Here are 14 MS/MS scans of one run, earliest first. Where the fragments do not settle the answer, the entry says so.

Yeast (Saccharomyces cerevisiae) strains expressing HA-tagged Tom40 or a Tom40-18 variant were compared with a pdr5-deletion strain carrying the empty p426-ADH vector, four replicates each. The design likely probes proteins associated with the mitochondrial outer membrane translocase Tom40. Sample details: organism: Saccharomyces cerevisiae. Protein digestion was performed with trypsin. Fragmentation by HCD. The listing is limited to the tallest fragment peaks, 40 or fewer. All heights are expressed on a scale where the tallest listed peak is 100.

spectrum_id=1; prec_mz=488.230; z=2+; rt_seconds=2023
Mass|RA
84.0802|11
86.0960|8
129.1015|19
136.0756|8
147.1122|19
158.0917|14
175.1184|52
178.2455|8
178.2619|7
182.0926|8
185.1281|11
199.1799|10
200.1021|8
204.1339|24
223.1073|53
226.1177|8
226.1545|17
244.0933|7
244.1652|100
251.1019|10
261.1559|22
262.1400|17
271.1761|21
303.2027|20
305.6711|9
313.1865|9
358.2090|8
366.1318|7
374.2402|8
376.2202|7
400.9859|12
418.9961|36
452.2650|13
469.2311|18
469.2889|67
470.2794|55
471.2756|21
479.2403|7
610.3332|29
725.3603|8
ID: SYDPHTQK, strong, 95%
Assignments:
| m/z | ion |
|---|---|
| 147.1122 | y1 |
| 376.2202 | y3 |
| 610.3332 | y5 |
| 305.6711 | y5^2 |
| 725.3603 | y6 |
| 251.1019 | b2 |
| 366.1318 | b3 |
| 129.1015 | y1-H2O |
| 358.2090 | y3-H2O |
| 223.1073 | a2 |
| 84.0802 | imm(K-NH3) |
| 136.0756 | imm(Y) |

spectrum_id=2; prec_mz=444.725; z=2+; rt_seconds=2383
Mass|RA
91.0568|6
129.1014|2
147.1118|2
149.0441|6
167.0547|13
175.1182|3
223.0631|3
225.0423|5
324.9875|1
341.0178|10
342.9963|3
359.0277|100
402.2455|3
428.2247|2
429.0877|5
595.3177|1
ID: DGNVEVQK, weak, 60%
Assignments:
| m/z | ion |
|---|---|
| 147.1118 | y1 |
| 129.1014 | y1-H2O |

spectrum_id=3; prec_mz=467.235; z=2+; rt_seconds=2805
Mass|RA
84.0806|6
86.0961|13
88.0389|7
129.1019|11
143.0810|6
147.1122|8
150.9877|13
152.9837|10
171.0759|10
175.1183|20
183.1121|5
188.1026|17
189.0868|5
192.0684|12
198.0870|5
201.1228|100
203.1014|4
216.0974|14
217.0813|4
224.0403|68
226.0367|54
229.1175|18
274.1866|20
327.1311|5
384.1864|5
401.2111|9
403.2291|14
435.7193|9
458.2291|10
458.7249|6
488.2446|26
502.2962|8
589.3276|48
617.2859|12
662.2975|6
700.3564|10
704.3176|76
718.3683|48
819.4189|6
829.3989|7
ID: NTESVEVR, very strong, 99%
Assignments:
| m/z | ion |
|---|---|
| 175.1183 | y1 |
| 274.1866 | y2 |
| 403.2291 | y3 |
| 502.2962 | y4 |
| 589.3276 | y5 |
| 718.3683 | y6 |
| 819.4189 | y7 |
| 216.0974 | b2 |
| 700.3564 | y6-H2O |
| 401.2111 | y7-H2O^2 |
| 198.0870 | b2-H2O |
| 327.1311 | b3-H2O |
| 188.1026 | a2 |
| 458.2291 | parent-H2O^2 |
| 458.7249 | parent-NH3^2 |

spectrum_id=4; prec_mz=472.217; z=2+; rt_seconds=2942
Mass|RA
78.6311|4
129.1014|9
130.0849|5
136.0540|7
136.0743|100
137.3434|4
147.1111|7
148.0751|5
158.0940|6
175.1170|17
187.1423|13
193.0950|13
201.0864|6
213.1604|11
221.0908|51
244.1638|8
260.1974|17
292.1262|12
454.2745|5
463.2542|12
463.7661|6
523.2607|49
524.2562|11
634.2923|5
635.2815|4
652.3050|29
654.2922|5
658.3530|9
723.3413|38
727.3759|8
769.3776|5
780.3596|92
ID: YGAEGQYR, very strong, 99%
Assignments:
| m/z | ion |
|---|---|
| 175.1170 | y1 |
| 523.2607 | y4 |
| 652.3050 | y5 |
| 723.3413 | y6 |
| 780.3596 | y7 |
| 221.0908 | b2 |
| 292.1262 | b3 |
| 158.0940 | y1-NH3 |
| 634.2923 | y5-H2O |
| 635.2815 | y5-NH3 |
| 193.0950 | a2 |
| 201.0864 | internal-AE |
| 136.0743 | imm(Y) |

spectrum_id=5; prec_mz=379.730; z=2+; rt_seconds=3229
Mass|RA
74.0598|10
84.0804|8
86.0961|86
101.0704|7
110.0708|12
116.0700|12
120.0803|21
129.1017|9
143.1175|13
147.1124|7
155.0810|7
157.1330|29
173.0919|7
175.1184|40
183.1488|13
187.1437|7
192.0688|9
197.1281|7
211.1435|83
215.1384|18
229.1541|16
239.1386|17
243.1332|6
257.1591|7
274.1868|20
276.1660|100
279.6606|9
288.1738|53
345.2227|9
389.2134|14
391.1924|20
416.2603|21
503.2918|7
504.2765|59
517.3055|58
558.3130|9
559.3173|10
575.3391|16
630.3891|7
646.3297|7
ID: GAITAAVR, very strong, 99%
Assignments:
| m/z | ion |
|---|---|
| 175.1184 | y1 |
| 274.1868 | y2 |
| 345.2227 | y3 |
| 416.2603 | y4 |
| 517.3055 | y5 |
| 630.3891 | y6 |
| 257.1591 | y2-NH3 |
| 101.0704 | a2 |
| 74.0598 | imm(T) |
| 86.0961 | imm(L/I) |

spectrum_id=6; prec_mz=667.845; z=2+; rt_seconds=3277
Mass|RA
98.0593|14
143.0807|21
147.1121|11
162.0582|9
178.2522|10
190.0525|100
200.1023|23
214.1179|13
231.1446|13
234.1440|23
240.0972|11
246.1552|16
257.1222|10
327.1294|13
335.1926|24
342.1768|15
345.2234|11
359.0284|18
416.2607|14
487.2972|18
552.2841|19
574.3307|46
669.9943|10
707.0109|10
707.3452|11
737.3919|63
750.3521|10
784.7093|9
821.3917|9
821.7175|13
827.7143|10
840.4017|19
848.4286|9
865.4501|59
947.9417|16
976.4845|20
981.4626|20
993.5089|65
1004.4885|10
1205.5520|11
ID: QAAASHAPSLPER, strong, 90%
Assignments:
| m/z | ion |
|---|---|
| 993.5089 | y9 |
| 200.1023 | b2 |
| 342.1768 | b4 |
| 821.3917 | b9 |
| 976.4845 | y9-NH3 |

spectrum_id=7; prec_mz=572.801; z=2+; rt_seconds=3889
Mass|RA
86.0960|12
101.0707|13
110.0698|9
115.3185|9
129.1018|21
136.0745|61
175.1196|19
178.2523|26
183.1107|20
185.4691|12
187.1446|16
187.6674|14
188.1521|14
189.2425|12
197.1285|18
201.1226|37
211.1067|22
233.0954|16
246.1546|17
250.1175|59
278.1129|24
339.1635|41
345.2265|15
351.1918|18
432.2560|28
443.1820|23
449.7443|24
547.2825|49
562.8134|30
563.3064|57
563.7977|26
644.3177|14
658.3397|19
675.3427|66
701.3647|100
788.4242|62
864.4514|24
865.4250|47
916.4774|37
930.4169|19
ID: EVQLQDSGIR, very strong, 99%
Assignments:
| m/z | ion |
|---|---|
| 175.1196 | y1 |
| 345.2265 | y3 |
| 432.2560 | y4 |
| 547.2825 | y5 |
| 675.3427 | y6 |
| 788.4242 | y7 |
| 916.4774 | y8 |
| 449.7443 | y8-H2O^2 |
| 211.1067 | b2-H2O |
| 339.1635 | b3-H2O |
| 201.1226 | a2 |
| 563.7977 | parent-H2O^2 |
| 86.0960 | imm(L/I) |
| 101.0707 | imm(Q) |

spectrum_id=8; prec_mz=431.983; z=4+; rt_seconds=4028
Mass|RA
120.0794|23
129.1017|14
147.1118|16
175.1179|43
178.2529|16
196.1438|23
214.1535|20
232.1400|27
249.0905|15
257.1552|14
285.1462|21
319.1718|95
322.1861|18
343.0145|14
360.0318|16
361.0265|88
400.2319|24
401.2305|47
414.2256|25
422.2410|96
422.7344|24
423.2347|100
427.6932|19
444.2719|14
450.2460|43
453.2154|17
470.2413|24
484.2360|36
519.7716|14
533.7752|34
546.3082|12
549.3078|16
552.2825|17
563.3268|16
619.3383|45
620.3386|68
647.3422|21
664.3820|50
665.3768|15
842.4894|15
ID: TM(ox)KPDQHLVINISGR, very strong, 99%
Assignments:
| m/z | ion |
|---|---|
| 175.1179 | y1 |
| 232.1400 | y2 |
| 319.1718 | y3 |
| 546.3082 | y5 |
| 450.2460 | y12^3 |
| 249.0905 | b2 |
| 427.6932 | b7^2 |
| 484.2360 | b8^2 |
| 533.7752 | b9^2 |
| 647.3422 | b11^2 |

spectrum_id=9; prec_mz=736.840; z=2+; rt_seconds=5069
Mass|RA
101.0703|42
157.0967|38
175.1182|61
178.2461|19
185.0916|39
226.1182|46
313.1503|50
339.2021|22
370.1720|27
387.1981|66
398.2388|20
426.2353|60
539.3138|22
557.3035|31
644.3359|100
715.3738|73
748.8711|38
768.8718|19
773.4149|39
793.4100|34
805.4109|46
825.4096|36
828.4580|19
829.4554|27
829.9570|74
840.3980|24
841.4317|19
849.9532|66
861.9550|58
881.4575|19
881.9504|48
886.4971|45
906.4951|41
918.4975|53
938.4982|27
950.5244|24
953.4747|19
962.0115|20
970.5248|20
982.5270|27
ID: FDQELYNELC[+71.0371]K, weak, 60%
Assignments:
| m/z | ion |
|---|---|
| 840.3980 | y6 |
| 953.4747 | y7 |
| 101.0703 | imm(Q) |

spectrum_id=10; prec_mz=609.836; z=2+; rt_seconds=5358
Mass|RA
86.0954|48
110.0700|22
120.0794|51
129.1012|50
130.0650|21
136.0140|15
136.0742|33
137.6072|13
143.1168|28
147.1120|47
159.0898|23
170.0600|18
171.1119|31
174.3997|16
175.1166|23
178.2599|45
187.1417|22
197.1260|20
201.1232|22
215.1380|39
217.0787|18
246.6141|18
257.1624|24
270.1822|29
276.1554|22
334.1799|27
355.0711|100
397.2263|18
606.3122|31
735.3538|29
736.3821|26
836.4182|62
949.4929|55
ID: GLVLTEHFFR, very strong, 99%
Assignments:
| m/z | ion |
|---|---|
| 175.1166 | y1 |
| 606.3122 | y4 |
| 735.3538 | y5 |
| 836.4182 | y6 |
| 949.4929 | y7 |
| 171.1119 | b2 |
| 270.1822 | b3 |
| 143.1168 | a2 |
| 86.0954 | imm(L/I) |
| 110.0700 | imm(H) |
| 120.0794 | imm(F) |

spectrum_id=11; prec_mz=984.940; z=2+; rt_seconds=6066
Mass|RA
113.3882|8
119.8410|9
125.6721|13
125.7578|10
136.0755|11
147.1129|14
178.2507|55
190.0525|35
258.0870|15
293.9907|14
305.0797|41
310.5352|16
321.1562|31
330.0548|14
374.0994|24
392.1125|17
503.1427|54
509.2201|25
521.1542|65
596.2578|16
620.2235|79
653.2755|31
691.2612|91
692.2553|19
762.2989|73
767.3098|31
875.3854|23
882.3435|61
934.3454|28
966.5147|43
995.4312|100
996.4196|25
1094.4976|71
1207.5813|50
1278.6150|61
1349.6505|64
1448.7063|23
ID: [+42.0106]-M[+15.9949]DSEVAALVIDNGSGMC[+71.0371]K, strong, 90%
Assignments:
| m/z | ion |
|---|---|
| 147.1129 | y1 |
| 321.1562 | y2 |
| 509.2201 | y4 |
| 596.2578 | y5 |
| 653.2755 | y6 |
| 767.3098 | y7 |
| 882.3435 | y8 |
| 995.4312 | y9 |
| 1094.4976 | y10 |
| 1207.5813 | y11 |
| 1278.6150 | y12 |
| 1349.6505 | y13 |
| 190.0525 | b1 |
| 305.0797 | b2 |
| 392.1125 | b3 |
| 521.1542 | b4 |
| 620.2235 | b5 |
| 691.2612 | b6 |
| 762.2989 | b7 |
| 875.3854 | b8 |
| 374.0994 | b3-H2O |
| 503.1427 | b4-H2O |

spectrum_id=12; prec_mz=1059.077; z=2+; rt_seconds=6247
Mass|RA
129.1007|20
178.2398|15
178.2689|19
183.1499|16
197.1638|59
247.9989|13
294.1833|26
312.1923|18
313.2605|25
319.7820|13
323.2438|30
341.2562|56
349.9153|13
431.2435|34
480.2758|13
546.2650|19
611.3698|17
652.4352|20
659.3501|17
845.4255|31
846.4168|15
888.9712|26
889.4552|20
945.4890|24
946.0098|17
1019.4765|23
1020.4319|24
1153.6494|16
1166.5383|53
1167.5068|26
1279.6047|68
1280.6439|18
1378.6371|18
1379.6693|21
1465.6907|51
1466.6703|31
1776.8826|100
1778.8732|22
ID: KVLPTLSVLFC[+71.0371]GEIDHFK, strong, 90%
Assignments:
| m/z | ion |
|---|---|
| 294.1833 | y2 |
| 431.2435 | y3 |
| 546.2650 | y4 |
| 659.3501 | y5 |
| 845.4255 | y7 |
| 1019.4765 | y8 |
| 1166.5383 | y9 |
| 1279.6047 | y10 |
| 1465.6907 | y12 |
| 1776.8826 | y15 |
| 945.4890 | y16^2 |
| 341.2562 | b3 |
| 652.4352 | b6 |
| 129.1007 | y1-H2O |
| 323.2438 | b3-H2O |
| 313.2605 | a3 |
| 312.1923 | internal-LPT |

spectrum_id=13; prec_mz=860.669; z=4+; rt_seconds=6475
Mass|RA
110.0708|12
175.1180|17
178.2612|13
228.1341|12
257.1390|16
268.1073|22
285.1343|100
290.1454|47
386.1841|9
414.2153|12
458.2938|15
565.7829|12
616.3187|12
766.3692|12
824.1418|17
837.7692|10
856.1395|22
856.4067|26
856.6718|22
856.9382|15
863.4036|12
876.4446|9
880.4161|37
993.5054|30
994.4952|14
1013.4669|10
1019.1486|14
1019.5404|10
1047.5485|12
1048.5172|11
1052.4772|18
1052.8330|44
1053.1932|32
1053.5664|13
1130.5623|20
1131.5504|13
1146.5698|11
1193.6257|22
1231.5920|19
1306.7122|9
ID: FHTENADDQDRVPTVIGEAITHINTLFDDR, strong, 90%
Assignments:
| m/z | ion |
|---|---|
| 175.1180 | y1 |
| 290.1454 | y2 |
| 766.3692 | y6 |
| 880.4161 | y7 |
| 993.5054 | y8 |
| 1130.5623 | y9 |
| 565.7829 | y9^2 |
| 1231.5920 | y10 |
| 616.3187 | y10^2 |
| 285.1343 | b2 |
| 386.1841 | b3 |
| 863.4036 | b15^2 |
| 268.1073 | y4-NH3^2 |
| 1047.5485 | y19-NH3^2 |
| 1146.5698 | b21-H2O^2 |
| 257.1390 | a2 |
| 856.4067 | parent-NH3^4 |
| 228.1341 | internal-IN |
| 110.0708 | imm(H) |

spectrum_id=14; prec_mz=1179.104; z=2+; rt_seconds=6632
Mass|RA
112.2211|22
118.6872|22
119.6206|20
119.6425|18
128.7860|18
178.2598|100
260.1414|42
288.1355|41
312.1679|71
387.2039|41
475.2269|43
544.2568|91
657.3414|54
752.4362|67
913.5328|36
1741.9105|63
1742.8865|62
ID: C[+71.0371]LVNDPNIEIVADLSSDILSR, weak, 60%
Assignments:
| m/z | ion |
|---|---|
| 1741.9105 | y16 |
| 288.1355 | b2 |
| 387.2039 | b3 |
| 260.1414 | a2 |